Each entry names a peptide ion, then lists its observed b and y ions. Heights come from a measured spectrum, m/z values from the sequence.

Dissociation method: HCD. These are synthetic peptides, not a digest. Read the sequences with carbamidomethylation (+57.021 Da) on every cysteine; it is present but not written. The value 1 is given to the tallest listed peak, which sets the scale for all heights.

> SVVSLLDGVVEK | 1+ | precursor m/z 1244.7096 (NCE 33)
147.113	0.060 y1
187.108	0.290 b2
276.155	0.200 y2
286.176	0.210 b3
373.208	0.290 b4
375.224	0.350 y3
474.292	0.130 y4
486.292	0.190 b5
531.314	1.000 y5
599.376	0.170 b6
646.341	0.440 y6
714.403	0.100 b7
759.425	0.310 y7
771.425	0.300 b8
870.493	0.150 b9
872.509	0.160 y8
959.541	0.210 y9
969.562	0.040 b10
1058.609	0.120 y10

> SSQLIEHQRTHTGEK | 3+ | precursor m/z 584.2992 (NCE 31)
147.113	0.060 y1
175.071	0.130 b2
276.155	0.010 y2
303.130	0.140 b3
333.177	0.020 y3
398.203	0.020 b7++
416.214	0.120 b4
434.225	0.060 y4
478.749	0.060 y8++
529.298	0.020 b5
547.279	0.180 y9++
571.283	0.020 y5
611.800	0.380 y10++
659.337	0.090 b11++
668.342	0.860 y11++
672.331	0.020 y6
724.884	1.000 y12++
788.913	0.430 y13++
795.400	0.010 b7
802.892	0.110 b14++
828.432	0.020 y7
832.429	0.080 y14++
956.491	0.020 y8
1093.550	0.020 y9

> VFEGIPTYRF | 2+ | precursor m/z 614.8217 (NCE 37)
166.086	0.030 y1
247.144	0.250 b2
322.187	0.030 y2
342.179	0.040 y5++
376.187	0.030 b3
433.208	0.070 b4
485.251	0.040 y3
586.298	0.050 y4
683.351	1.000 y5
796.435	0.030 y6
853.457	0.260 y7
982.499	0.280 y8
1129.568	0.050 y9

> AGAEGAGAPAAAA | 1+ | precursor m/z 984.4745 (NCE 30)
200.103	0.050 b3
329.146	0.080 b4
400.219	1.000 y5
457.204	0.090 b6
471.256	0.090 y6
514.226	0.200 b7
585.263	0.370 b8
682.315	0.080 b9
753.353	0.120 b10
824.390	0.160 b11
895.427	0.080 b12

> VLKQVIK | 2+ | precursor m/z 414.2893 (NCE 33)
147.113	0.350 y1
213.160	0.150 b2
260.197	0.080 y2
308.213	0.060 y5++
359.265	0.200 y3
364.755	0.200 y6++
469.313	0.550 b4
487.324	0.310 y4
568.382	0.150 b5
615.419	1.000 y5
728.503	0.490 y6

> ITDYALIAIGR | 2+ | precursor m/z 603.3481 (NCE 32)
175.119	0.050 y1
215.139	0.280 b2
232.140	0.130 y2
330.166	0.220 b3
345.224	0.130 y3
416.262	0.450 y4
493.229	0.030 b4
529.346	0.560 y5
564.266	0.170 b5
642.430	0.670 y6
677.350	0.070 b6
713.467	0.650 y7
861.472	0.010 b8
876.530	0.410 y8
991.557	1.000 y9
1092.605	0.430 y10

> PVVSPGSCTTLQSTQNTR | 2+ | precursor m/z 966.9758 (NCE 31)
175.119	0.040 y1
197.128	0.650 b2
276.167	0.030 y2
296.197	0.370 b3
383.229	0.370 b4
390.210	0.050 y3
480.282	0.030 b5
518.268	0.060 y4
537.303	0.010 b6
619.316	0.070 y5
624.335	0.030 b7
706.348	0.240 y6
775.865	1.000 y14++
784.366	0.010 b8
819.381	0.400 y15++
834.406	0.240 y7
868.915	0.040 y16++
885.413	0.030 b9
947.490	0.140 y8
1048.538	0.130 y9
1099.545	0.010 b11
1149.586	0.130 y10
1227.604	0.010 b12
1309.616	0.080 y11
1396.649	0.060 y12
1453.670	0.070 y13
1550.723	0.410 y14
1637.755	0.110 y15
1736.823	0.040 y16

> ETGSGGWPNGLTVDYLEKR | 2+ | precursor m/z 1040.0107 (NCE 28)
175.119	0.090 y1
303.214	0.130 y2
432.257	0.080 y3
489.194	0.040 b6
545.341	0.060 y4
675.273	0.330 b7
702.878	0.300 y12++
708.404	0.250 y5
795.917	0.100 y13++
823.431	0.140 y6
824.428	0.110 y14++
852.939	0.070 y15++
896.455	0.050 y16++
922.499	0.070 y7
924.966	0.110 y17++
975.489	0.080 y18++
1023.547	0.280 y8
1056.474	0.040 b11
1136.631	0.040 y9
1193.652	0.110 y10
1307.695	0.040 y11
1371.618	0.020 b14
1404.748	1.000 y12

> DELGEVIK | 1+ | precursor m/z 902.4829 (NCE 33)
147.113	0.280 y1
245.077	0.630 b2
260.197	0.370 y2
358.161	0.520 b3
359.265	0.410 y3
415.182	0.450 b4
488.308	0.110 y4
544.225	1.000 b5
545.329	0.300 y5
643.293	0.500 b6
658.413	0.300 y6
756.377	0.050 b7
787.456	0.160 y7

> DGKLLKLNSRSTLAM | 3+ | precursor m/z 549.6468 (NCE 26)
150.058	0.650 y1
221.095	0.288 y2
301.151	0.038 b3
384.753	0.025 b7++
414.235	0.062 b4
485.290	0.025 b9++
527.319	0.062 b5
560.811	0.038 y10++
617.353	0.075 y11++
655.414	0.025 b6
657.380	0.088 b12++
673.895	0.188 y12++
713.922	0.513 b13++
737.942	0.025 y13++
749.441	1.000 b14++
765.392	0.025 y7
879.435	0.038 y8

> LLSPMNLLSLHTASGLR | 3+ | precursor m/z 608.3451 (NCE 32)
175.119	0.280 y1
227.175	1.000 b2
314.207	0.220 b3
345.224	0.080 y3
371.204	0.180 y7++
432.257	0.110 y4
471.262	0.180 y9++
503.294	0.230 y5
527.804	0.240 y10++
584.346	0.230 y11++
604.341	0.570 y6
641.367	0.620 y12++
656.344	0.120 b6
706.888	0.370 y13++
741.400	0.650 y7
755.414	1.000 y14++
769.428	0.050 b7
798.930	1.000 y15++
854.484	0.420 y8
855.472	0.210 y16++
941.516	0.850 y9
1054.600	0.420 y10
1167.684	0.140 y11
1281.727	0.160 y12
1412.768	0.050 y13

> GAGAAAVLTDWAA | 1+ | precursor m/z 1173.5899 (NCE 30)
257.124	0.110 b4
328.162	0.470 b5
399.199	1.000 b6
498.267	0.940 b7
611.351	0.450 b8
712.399	0.120 b9
827.426	0.210 b10
1013.505	0.110 b11